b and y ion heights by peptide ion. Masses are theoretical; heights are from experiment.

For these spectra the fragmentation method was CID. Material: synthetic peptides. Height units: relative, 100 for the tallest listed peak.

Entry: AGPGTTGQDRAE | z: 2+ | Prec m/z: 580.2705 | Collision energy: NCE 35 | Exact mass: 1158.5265
ion 675.3057: 100 y6
ion 485.2354: 95 b6
ion 506.7440: 52 b11²⁺
ion 490.2256: 30 y4
ion 776.3533: 29 y7
ion 375.1987: 28 y3
ion 467.7149: 24 y9²⁺
ion 618.2842: 23 y5
ion 471.2254: 13 b10²⁺
ion 785.3424: 10 b9
ion 219.0975: 8 y2
ion 544.7520: 7 y11²⁺
ion 941.4435: 7 b10
ion 542.2569: 6 b7
ion 384.1878: 5 b5
ion 670.3155: 4 b8
ion 283.1401: 2 b4
ion 439.2041: 2 y8²⁺
ion 516.2413: 2 y10²⁺
ion 1012.4807: 2 b11
ion 338.1565: 1 y6²⁺
ion 934.4225: 1 y9

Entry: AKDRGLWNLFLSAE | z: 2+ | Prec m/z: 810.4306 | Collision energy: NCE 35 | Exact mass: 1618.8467
ion 736.9041: 100 b13²⁺
ion 701.3855: 73 b12²⁺
ion 657.8695: 67 b11²⁺
ion 1054.5792: 50 b9
ion 1201.6477: 45 b10
ion 827.4523: 23 b7
ion 601.3275: 22 b10²⁺
ion 1314.7317: 22 b11
ion 941.4952: 19 b8
ion 641.3729: 18 b6
ion 566.2820: 13 y5
ion 679.3661: 12 y6
ion 419.2137: 10 y4
ion 527.7933: 10 b9²⁺
ion 793.4091: 8 y7
ion 471.2674: 6 b4
ion 528.2889: 6 b5
ion 710.8646: 6 y12²⁺
ion 306.1296: 5 y3
ion 1305.6949: 5 y11
ion 1420.7219: 5 y12
ion 979.4883: 4 y8
ion 414.2298: 3 b7²⁺
ion 774.9121: 3 y13²⁺
ion 1401.7638: 3 b12
ion 315.1663: 2 b3

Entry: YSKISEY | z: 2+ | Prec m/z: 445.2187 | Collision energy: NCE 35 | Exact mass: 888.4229
ion 708.3563: 100 b6
ion 639.3348: 71 y5
ion 182.0812: 63 y1
ion 726.3668: 43 y6
ion 251.1026: 28 b2
ion 579.3137: 13 b5
ion 492.2816: 11 b4
ion 354.6818: 10 b6²⁺
ion 511.2399: 9 y4
ion 379.1976: 8 b3
ion 398.1558: 7 y3
ion 311.1237: 5 y2
ion 246.6445: 2 b4²⁺
ion 363.6871: 2 y6²⁺

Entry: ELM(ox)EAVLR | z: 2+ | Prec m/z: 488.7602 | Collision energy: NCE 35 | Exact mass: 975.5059
ion 288.2030: 100 y2
ion 387.2714: 44 y3
ion 587.3511: 31 y5
ion 458.3085: 23 y4
ion 367.6969: 21 y6²⁺
ion 175.1190: 18 y1
ion 734.3865: 10 y6
ion 424.2390: 4 y7²⁺
ion 243.1339: 3 b2
ion 689.3174: 3 b6
ion 390.1693: 2 b3
ion 802.4015: 2 b7
ion 590.2490: 1 b5

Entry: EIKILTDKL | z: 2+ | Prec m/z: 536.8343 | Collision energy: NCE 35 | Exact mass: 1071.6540
ion 471.2870: 100 b8²⁺
ion 472.3130: 100 y8²⁺
ion 589.3555: 83 y5
ion 702.4396: 67 y6
ion 260.1969: 50 y2
ion 415.7709: 50 y7²⁺
ion 476.2715: 50 y4
ion 813.4716: 33 b7
ion 830.5346: 33 y7
ion 484.3130: 17 b4

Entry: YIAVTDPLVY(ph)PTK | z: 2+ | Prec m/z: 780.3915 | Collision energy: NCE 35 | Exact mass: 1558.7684
ion 1113.5228: 100 y9
ion 897.4481: 62 y7
ion 1283.6283: 59 y11
ion 1012.4751: 46 y8
ion 1212.5912: 34 y10
ion 588.2429: 33 y4
ion 642.3178: 29 y11²⁺
ion 348.1918: 23 b3
ion 663.3348: 23 b6
ion 972.5400: 21 b9
ion 277.1547: 18 b2
ion 447.2602: 15 b4
ion 1215.5697: 14 b10
ion 345.2133: 10 y3
ion 548.3079: 9 b5
ion 687.3113: 6 y5
ion 449.2277: 5 y7²⁺
ion 557.2650: 5 y9²⁺
ion 873.4716: 4 b8
ion 606.7993: 3 y10²⁺
ion 698.8598: 3 y12²⁺
ion 800.3954: 2 y6
ion 760.3876: 1 b7

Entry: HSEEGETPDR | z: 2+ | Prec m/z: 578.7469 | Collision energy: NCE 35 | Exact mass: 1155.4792
ion 932.3956: 100 y8
ion 1019.4276: 94 y9
ion 488.2463: 59 y4
ion 803.3530: 53 y7
ion 674.3104: 47 y6
ion 225.0982: 35 b2
ion 669.2474: 35 b6
ion 982.3748: 35 b9
ion 483.1834: 29 b4
ion 387.1987: 24 y3
ion 175.1190: 18 y1
ion 540.2049: 12 b5
ion 770.2952: 12 b7
ion 510.2174: 6 y9²⁺

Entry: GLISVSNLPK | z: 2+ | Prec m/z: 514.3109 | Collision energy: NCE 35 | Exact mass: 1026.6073
ion 429.2582: 100 y8²⁺
ion 744.4250: 95 y7
ion 558.3246: 79 y5
ion 244.1656: 38 y2
ion 784.4564: 28 b8
ion 470.2973: 27 b5
ion 471.2926: 25 y4
ion 657.3930: 25 y6
ion 284.1969: 24 b3
ion 857.5091: 22 y8
ion 357.2496: 17 y3
ion 371.2289: 16 b4
ion 557.3293: 10 b6
ion 671.3723: 7 b7
ion 171.1128: 6 b2
ion 485.8002: 5 y9²⁺
ion 372.7162: 2 y7²⁺
ion 881.5091: 2 b9

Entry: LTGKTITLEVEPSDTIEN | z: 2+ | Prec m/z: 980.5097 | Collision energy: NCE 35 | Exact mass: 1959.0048
ion 1185.6725: 100 b11
ion 775.3469: 90 y7
ion 1056.6299: 69 b10
ion 904.3894: 53 y8
ion 828.5189: 33 b8
ion 1132.5005: 25 y10
ion 914.4829: 21 b17²⁺
ion 957.5615: 15 b9
ion 873.4438: 12 y16²⁺
ion 1245.5845: 11 y11
ion 614.3872: 10 b6
ion 1003.4578: 10 y9
ion 715.4349: 8 b7
ion 1698.9160: 8 b16
ion 849.9617: 7 b16²⁺
ion 1346.6322: 7 y12
ion 1484.7843: 6 b14
ion 501.3031: 3 b5
ion 793.4196: 3 b15²⁺
ion 1585.8319: 3 b15
ion 742.8958: 2 b14²⁺
ion 923.9677: 2 y17²⁺
ion 1282.7253: 2 b12
ion 1369.7573: 2 b13
ion 1459.7162: 2 y13
ion 476.2351: 1 y4
ion 678.2941: 1 y6

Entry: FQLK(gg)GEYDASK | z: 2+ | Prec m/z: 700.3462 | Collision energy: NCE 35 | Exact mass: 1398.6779
ion 769.3363: 100 y7
ion 631.3562: 89 b4
ion 1124.5582: 72 y9
ion 562.7828: 52 y9²⁺
ion 1011.4742: 51 y8
ion 276.1343: 32 b2
ion 583.2722: 23 y5
ion 817.4203: 16 b6
ion 356.6610: 15 y6²⁺
ion 1095.5105: 15 b8
ion 389.2183: 14 b3
ion 420.2089: 13 y4
ion 1253.5797: 13 b10
ion 980.4836: 12 b7
ion 305.1819: 9 y3
ion 627.2935: 9 b10²⁺
ion 1166.5476: 9 b9
ion 688.3777: 8 b5
ion 1252.6168: 6 y10
ion 506.2407: 5 y8²⁺
ion 712.3148: 5 y6
ion 234.1448: 4 y2
ion 292.1397: 2 y5²⁺
ion 409.2138: 2 b6²⁺
ion 548.2589: 2 b8²⁺
ion 344.6925: 1 b5²⁺

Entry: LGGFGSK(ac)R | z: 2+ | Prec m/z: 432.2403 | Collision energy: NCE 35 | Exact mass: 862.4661
ion 489.2780: 100 y4
ion 347.1876: 67 y6²⁺
ion 375.2027: 31 b4
ion 693.3679: 31 y6
ion 750.3893: 22 y7
ion 636.3464: 14 y5
ion 228.1343: 12 b3
ion 171.1128: 11 b2
ion 345.2245: 8 y2
ion 318.6768: 7 y5²⁺
ion 175.1190: 5 y1
ion 375.6983: 3 y7²⁺
ion 519.2562: 2 b6
ion 689.3617: 2 b7